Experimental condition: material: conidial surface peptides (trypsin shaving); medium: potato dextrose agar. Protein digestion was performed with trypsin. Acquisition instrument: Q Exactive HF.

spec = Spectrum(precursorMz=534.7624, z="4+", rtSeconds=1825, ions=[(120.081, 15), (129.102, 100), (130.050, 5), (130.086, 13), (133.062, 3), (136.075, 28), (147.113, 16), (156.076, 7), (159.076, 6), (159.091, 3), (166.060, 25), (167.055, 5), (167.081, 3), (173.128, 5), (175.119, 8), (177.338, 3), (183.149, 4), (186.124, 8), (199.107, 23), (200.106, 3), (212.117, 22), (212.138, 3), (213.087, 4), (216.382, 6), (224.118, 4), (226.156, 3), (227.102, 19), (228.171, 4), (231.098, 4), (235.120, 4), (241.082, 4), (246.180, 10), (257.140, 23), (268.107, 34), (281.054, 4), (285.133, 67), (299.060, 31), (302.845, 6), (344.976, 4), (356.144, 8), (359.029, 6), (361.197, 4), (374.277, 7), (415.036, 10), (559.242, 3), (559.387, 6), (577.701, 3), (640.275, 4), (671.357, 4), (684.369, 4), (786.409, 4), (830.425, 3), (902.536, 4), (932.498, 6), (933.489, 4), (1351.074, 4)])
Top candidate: FHPEEEGSYKDEEGKKVK
Match probability: 90%
Precursor error: +1.6 ppm | Matched intensity: 50% | Order not shown by the fragments: F1-H2, P3-E5, G7-K10, D11-E13, G14-K15
Annotated peaks:
- y1-H2O, 129.102
- b2, 285.133
- Imm-Y, 136.075
- a2, 257.140
- y1, 147.113
- Imm-F, 120.081
- y1-NH3, 130.086
- y2, 246.180
- PEE internal, 356.144
- y3, 374.277
- y5, 559.387
- y8, 932.498
- y12^2+, 684.369
- y2-H2O, 228.171
- b5, 640.275